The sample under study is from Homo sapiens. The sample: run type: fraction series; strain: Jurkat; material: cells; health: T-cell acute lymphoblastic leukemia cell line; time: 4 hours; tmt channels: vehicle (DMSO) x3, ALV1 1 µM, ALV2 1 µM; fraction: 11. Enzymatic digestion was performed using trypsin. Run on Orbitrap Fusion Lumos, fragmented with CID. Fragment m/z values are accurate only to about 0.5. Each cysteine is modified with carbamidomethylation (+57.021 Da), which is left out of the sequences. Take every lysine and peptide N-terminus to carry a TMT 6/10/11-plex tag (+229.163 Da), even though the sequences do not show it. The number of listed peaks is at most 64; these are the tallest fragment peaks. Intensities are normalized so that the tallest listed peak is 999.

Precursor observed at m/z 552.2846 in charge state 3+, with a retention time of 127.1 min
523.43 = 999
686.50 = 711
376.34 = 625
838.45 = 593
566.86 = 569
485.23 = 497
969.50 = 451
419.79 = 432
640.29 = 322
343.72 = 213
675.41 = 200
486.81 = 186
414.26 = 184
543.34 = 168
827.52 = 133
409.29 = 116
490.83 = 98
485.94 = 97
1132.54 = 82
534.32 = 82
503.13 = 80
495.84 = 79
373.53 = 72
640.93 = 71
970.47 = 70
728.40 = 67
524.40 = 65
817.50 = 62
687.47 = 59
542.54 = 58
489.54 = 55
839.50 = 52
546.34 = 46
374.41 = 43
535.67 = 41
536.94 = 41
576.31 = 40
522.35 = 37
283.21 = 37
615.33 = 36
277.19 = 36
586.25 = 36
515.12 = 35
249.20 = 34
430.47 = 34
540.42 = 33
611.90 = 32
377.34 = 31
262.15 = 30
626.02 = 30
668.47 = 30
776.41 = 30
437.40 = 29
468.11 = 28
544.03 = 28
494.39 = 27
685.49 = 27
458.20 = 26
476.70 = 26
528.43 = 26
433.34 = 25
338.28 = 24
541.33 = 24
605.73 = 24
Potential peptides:
1. GEMQYMYFK (prob. 0.99)
Modifications: only the fixed ones | Formula: C71[13C]8H117N13[15N]2O19S2 | Calculated mass: 1653.8301 Da | Matched intensity: 73% | Backbone bonds with an ion: 5 of 8 | Measured neutral mass: 1653.832 Da | Residues the ladder does not order: G1-Q4
Matched peaks: 523.43 y2, 686.50 y3, 376.34 y1, 838.45 b5, 566.86 b7++, 485.23 b6++, 969.50 b6, 419.79 b5++, 640.29 b8++, 343.72 y3++, 675.41 b4, 409.29 y4++, 490.83 y5++, 1132.54 b7, 970.47 b6 isotope, 524.40 y2 isotope, 817.50 y4, 687.47 y3 isotope, 839.50 b5 isotope, 377.34 y1 isotope, 668.47 y3-H2O, 338.28 b4++